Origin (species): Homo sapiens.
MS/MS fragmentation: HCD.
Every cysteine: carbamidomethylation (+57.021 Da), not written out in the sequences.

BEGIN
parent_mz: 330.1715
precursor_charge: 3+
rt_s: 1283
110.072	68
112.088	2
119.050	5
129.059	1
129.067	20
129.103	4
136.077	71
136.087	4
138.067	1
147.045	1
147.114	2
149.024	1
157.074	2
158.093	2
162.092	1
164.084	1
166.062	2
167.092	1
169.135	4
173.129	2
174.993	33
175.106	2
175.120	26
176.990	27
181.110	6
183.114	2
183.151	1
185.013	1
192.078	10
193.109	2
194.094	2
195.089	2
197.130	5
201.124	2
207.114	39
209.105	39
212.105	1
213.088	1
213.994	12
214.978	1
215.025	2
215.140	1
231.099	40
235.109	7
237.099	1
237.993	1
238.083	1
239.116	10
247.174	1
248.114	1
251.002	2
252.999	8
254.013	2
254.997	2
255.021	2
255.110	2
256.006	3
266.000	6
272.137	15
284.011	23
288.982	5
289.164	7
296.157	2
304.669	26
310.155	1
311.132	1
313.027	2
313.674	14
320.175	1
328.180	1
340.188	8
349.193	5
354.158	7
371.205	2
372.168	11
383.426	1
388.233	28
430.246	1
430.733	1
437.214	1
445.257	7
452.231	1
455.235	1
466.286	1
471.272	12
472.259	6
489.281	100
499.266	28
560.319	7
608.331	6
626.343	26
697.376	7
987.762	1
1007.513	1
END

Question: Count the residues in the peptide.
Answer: 9 residues long.

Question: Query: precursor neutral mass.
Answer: Neutral mass: 987.493 Da; formula: (m/z − 1.00728) × 3.

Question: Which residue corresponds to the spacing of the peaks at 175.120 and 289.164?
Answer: The separation is 114.044, consistent with asparagine (N) at residue mass 114.043.

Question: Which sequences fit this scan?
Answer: GAYAHTVNR (prob. 99%)

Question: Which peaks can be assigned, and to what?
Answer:
imm(H) 110.072
imm(R-NH3) 112.088
b2 129.067
imm(Y) 136.077
y1-NH3 158.093
int TV-CO 173.129
y1 175.120
int AH-CO 181.110
int TV-H2O 183.114
int TV 201.124
int AY-CO 207.114
int AH 209.105
int AY 235.109
int HT 239.116
y2-NH3 272.137
y2 289.164
y5-H2O++ 304.669
int AHT 310.155
y5++ 313.674
y6-H2O++ 340.188
y6++ 349.193
y3-NH3 371.205
int YAH 372.168
y3 388.233
int HTVN 452.231
y4-H2O 471.272
y4-NH3 472.259
y4 489.281
y5-H2O 608.331
y5 626.343
y6 697.376

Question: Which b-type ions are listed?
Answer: b2.

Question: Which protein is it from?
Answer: Alkaline phosphatase, germ cell type (ALPG, P10696), residues 177 to 185.

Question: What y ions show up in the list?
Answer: y1, y2, y3, y4, y5 and y6.